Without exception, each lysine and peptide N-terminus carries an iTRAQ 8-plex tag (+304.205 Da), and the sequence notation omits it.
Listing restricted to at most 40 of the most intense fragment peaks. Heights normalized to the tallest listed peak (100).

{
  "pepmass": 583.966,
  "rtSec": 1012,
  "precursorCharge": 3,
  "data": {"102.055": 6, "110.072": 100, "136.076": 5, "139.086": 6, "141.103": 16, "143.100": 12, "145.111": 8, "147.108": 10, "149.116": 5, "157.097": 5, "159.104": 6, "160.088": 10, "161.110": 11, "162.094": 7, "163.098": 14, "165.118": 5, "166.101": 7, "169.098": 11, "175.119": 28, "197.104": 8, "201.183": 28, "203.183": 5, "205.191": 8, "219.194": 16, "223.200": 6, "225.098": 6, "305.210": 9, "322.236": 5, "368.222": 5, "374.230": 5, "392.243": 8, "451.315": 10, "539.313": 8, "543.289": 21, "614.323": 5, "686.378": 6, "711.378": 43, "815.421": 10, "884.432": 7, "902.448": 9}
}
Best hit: SFFESHPAPAAER (high)
Modified residues: only the fixed ones
Chemical formula: C72[13C]7H116N21[15N]O23
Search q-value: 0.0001
From protein: Aminopeptidase (A0A3Q1G8D2)
Position in protein: 886-898
Protein's organism: Acanthochromis polyacanthus
Neutral mass: 1748.876 Da
Residues the ladder does not order: P9-E12
Matched peaks:
102.055  imm E
110.072  imm H
141.103  int PA-CO
169.098  int PA
175.119  y1+
197.104  int SH-CO
225.098  int SH
305.210  whole tag
392.243  b1+
539.313  b2+
543.289  y5+
614.323  y6+
686.378  b3+
711.378  y7+
815.421  b4+
884.432  b5-H2O+
902.448  b5+

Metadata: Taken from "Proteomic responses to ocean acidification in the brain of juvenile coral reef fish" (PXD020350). Species sampled: Acanthochromis polyacanthus. The sample: material: whole brain; time: juvenile, 5 weeks old; extract: protein, tryptic peptides, SCX fractionated; mixed channels: control and elevated CO2 (short-term, long-term, inter-generational) for sensitive and tolerant parental phenotypes. The digest was prepared with trypsin. MS instrument: Q Exactive HF.